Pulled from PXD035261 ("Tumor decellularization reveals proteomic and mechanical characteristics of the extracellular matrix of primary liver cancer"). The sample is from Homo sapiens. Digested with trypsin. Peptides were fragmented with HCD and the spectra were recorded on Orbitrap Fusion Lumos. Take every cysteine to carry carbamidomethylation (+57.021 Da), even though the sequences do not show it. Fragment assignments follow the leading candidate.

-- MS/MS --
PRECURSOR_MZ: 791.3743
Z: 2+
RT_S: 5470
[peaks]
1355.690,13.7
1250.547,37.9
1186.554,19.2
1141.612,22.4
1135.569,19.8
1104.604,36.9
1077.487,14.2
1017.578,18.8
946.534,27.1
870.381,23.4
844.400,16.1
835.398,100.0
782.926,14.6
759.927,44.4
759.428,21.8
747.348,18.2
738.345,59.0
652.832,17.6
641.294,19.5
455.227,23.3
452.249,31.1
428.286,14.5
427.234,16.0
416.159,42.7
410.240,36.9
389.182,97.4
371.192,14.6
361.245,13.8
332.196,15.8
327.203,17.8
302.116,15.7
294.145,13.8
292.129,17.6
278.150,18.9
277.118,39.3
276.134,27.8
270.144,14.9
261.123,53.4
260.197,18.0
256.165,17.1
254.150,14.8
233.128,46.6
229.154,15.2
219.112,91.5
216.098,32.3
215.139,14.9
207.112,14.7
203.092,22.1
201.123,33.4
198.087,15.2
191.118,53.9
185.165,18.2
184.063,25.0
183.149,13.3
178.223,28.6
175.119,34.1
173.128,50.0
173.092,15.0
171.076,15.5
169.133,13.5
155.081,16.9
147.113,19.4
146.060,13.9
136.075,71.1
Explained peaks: 294.145 = y2 +QF, 641.294 = y5 +PYS, 738.345 = y6 +P, 835.398 = y7 +P, 1250.547 = y11, 219.112 = b2 +AF, 332.196 = b3 +L, 747.348 = b7, 844.400 = b8 +P, 276.134 = y2-H2O, 277.118 = y2-NH3, 427.234 = b4-H2O, 191.118 = a2, 302.116 = internal P[Oxidation]GM, 416.159 = internal P[Oxidation]GMN, 455.227 = internal PPPY, 136.075 = immonium Y
Likeliest peptide: AFLP[Oxidation]GMNPPPYSQF
Probability correct: 80%
Could also be: AFLPGM[Oxidation]NPPPYSQF (confidence 10%)
Protein: Fibroblast growth factor 23 (FGF23, Q9GZV9); Position in protein: 144-157; Protein's organism: Homo sapiens; Measured neutral mass: 1580.734 Da